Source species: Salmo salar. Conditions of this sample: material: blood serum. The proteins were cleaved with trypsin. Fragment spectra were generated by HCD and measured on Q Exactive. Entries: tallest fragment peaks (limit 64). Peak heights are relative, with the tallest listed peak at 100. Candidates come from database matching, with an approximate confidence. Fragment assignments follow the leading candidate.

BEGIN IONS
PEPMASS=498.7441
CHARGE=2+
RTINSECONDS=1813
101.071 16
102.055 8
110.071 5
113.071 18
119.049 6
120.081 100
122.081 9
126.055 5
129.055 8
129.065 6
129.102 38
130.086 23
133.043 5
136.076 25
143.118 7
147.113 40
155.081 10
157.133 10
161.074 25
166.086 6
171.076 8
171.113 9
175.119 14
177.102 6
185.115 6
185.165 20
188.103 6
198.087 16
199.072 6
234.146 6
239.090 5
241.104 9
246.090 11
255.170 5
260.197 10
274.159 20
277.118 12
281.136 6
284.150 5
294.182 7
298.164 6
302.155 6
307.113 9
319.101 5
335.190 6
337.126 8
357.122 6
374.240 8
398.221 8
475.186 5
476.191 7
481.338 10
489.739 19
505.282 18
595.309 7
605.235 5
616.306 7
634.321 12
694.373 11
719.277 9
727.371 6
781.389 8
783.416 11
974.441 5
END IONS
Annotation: 101.071 (a(1)) | 102.055 (immonium E) | 120.081 (immonium F) | 129.102 (y(1)-H2O) | 130.086 (y(1)-NH3) | 147.113 (y(1)) | 188.103 (a(2)) | 198.087 (b(2)-H2O) | 199.072 (b(2)-NH3) | 246.090 (int MN) | 260.197 (y(2)) | 277.118 (int FE) | 374.240 (y(3)) | 475.186 (b(4)-NH3) | 489.739 (p-H2O++) | 505.282 (y(4)) | 605.235 (b(5)-H2O) | 616.306 (y(5)-H2O) | 634.321 (y(5)) | 719.277 (b(6)-H2O) | 781.389 (y(6))
Proposed peptide: QSFEMNLK, 99%
Modifications: none; Monoisotopic mass: 995.4746 Da; Error: -1.0 ppm; Backbone bonds with an ion: 6 of 7; From protein: Apolipoprotein B-100 (apoba, A0A1S3SQ44); Position in protein: 3099-3106; Organism: Salmo salar; Measured neutral mass: 995.474 Da; Stretches of unproven order: Q1-S2